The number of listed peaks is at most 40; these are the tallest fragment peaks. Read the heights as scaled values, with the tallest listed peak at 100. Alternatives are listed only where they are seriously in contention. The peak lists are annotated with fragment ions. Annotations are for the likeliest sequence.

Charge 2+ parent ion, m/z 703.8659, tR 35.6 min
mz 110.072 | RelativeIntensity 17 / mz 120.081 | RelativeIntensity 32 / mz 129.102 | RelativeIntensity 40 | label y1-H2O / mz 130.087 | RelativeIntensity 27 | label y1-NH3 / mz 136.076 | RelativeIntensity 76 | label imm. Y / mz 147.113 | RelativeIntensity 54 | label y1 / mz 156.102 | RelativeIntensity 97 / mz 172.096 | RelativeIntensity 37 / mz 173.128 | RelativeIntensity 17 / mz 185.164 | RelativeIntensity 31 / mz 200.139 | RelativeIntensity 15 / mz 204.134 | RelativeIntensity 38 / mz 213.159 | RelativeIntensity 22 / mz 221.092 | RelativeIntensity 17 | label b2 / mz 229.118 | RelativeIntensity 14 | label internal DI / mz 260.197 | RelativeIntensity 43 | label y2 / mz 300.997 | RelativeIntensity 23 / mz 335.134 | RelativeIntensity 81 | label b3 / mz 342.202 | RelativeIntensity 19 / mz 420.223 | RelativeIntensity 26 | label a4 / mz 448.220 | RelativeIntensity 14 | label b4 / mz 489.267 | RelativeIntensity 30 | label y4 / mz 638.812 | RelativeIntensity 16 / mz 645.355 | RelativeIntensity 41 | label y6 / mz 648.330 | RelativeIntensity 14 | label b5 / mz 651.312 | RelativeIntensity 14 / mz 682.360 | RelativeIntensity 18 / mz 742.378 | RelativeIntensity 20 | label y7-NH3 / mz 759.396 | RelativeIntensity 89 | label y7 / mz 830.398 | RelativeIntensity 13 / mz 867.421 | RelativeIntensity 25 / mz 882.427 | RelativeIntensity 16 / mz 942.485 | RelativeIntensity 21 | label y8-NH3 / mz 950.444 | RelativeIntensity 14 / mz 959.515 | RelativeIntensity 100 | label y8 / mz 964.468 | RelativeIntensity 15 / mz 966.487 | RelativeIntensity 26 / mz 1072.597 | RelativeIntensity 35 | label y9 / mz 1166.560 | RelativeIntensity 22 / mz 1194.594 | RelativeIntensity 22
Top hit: YGNLK[+72.0211]NGVNDIK
Confidence: probable
Modifications: lactylation on K5
Molecular formula: C61H99N17O21
Monoisotopic mass: 1405.7201 Da
Precursor error: -2.1 ppm
Explained intensity: 57%
Cleavages seen: 8 of 11
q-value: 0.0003
Neutral mass: 1405.717 Da

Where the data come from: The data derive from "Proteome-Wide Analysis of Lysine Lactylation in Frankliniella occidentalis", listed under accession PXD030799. Sample: Frankliniella sp. BIOUG14947-G11. Sample details: material: whole insect; extract: anti-lactyllysine immunoaffinity enrichment. The sample was digested using trypsin. Instrument: Q Exactive HF; fragmentation: HCD.